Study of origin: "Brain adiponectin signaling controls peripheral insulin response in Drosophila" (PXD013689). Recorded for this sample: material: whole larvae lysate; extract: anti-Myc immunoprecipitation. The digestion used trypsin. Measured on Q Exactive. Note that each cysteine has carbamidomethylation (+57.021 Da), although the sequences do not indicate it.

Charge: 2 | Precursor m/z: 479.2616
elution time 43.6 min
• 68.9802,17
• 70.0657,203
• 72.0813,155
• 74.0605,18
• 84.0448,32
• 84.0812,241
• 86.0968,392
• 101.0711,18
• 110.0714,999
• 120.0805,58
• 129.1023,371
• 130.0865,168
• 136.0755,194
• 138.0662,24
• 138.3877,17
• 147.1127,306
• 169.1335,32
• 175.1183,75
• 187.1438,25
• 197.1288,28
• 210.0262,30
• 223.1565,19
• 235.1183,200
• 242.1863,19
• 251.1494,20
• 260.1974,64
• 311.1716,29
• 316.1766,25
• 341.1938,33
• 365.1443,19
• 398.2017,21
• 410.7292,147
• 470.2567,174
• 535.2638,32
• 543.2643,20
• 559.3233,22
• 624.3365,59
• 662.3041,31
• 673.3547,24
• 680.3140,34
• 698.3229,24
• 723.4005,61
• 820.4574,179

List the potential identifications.
HPVNSYLK, probability 0.99

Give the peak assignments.
imm. P 70.0657, imm. V 72.0813, imm. K-NH3 84.0812, imm. L/I 86.0968, imm. H 110.0714, y1-H2O+ 129.1023, y1-NH3+ 130.0865, imm. Y 136.0755, y1+ 147.1127, int. PV-CO 169.1335, int. PV 197.1288, b2+ 235.1183, y2-H2O+ 242.1863, y2+ 260.1974, int. PVN 311.1716, b3-H2O+ 316.1766, int. NSY 365.1443, int. PVNS 398.2017, y7++ 410.7292, parent-H2O++ 470.2567, b5+ 535.2638, y5+ 624.3365, b6-H2O+ 680.3140, b6+ 698.3229, y6+ 723.4005, y7+ 820.4574